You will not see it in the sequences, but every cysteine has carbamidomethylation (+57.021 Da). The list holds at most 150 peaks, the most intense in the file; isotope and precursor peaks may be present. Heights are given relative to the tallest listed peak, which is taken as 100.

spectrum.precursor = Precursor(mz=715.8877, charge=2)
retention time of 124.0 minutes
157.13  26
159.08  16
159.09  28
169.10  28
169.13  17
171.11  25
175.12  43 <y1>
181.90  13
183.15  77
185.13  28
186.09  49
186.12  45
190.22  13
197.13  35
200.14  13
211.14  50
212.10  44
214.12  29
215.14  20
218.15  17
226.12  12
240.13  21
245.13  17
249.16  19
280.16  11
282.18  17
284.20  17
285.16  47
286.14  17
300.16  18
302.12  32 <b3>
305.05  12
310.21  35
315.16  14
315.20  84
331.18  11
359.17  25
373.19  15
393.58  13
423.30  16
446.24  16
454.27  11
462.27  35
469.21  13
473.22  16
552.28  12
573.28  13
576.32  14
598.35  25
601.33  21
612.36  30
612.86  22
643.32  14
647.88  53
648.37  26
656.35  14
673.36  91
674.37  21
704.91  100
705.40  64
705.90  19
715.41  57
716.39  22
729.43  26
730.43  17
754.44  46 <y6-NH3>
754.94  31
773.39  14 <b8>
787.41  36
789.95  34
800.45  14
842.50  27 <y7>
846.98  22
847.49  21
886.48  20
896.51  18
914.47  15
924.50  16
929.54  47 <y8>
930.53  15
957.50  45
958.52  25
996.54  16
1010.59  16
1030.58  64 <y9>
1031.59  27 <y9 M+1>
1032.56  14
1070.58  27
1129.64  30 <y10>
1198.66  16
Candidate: GPM(ox)VTSALEQLLR - fairly confident
Modified residues: oxidation on M3
Molecular formula: C61H107N17O20S
Monoisotopic mass: 1429.7599 Da
Precursor error: +0.7 ppm
Intensity explained: 13%
Source protein: Iron-sulfur cluster carrier protein (mrp, Q1LJN6)
Location: 187-199
Organism: Cupriavidus metallidurans
Residues the ladder does not order: G1-M3, A7-L8, E9-L12

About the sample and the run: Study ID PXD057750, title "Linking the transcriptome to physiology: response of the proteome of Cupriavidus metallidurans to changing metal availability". Species: Cupriavidus metallidurans CH34. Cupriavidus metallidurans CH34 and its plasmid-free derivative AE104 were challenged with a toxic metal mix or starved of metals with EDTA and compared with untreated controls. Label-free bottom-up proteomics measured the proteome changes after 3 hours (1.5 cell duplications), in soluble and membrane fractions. Sample conditions: medium: Tris-buffered mineral salt medium with sodium gluconate. The protease used was trypsin. MS2 spectra: HCD, acquired on Orbitrap Exploris 480.